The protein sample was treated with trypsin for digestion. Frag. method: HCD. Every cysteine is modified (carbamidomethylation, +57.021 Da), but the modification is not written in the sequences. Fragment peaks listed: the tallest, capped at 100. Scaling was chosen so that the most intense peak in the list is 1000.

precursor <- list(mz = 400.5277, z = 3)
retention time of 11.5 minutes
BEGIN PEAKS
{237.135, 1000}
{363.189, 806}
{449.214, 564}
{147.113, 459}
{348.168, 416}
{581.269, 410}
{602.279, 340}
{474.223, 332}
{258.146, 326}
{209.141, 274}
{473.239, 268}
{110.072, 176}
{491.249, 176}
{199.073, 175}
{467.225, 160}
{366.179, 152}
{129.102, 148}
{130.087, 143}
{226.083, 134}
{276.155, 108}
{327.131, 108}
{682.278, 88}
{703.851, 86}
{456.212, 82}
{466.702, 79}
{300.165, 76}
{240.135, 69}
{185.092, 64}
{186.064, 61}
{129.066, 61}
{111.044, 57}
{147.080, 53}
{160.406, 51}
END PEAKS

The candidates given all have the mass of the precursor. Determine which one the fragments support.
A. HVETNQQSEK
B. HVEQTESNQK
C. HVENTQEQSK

A, namely HVETNQQSEK. b and y ions matched: 8 for A, 3 for B and 5 for C.

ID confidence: secure, 99%
Assigned peaks: 110.072 = imm(H), 129.102 = y1-H2O, 130.087 = y1-NH3, 147.113 = y1, 209.141 = a2, 237.135 = b2, 258.146 = y2-H2O, 276.155 = y2, 348.168 = b3-H2O, 363.189 = y3, 366.179 = b3, 449.214 = b4-H2O, 467.225 = b4, 473.239 = y4-H2O, 474.223 = y4-NH3, 491.249 = y4, 581.269 = b5, 602.279 = y5-NH3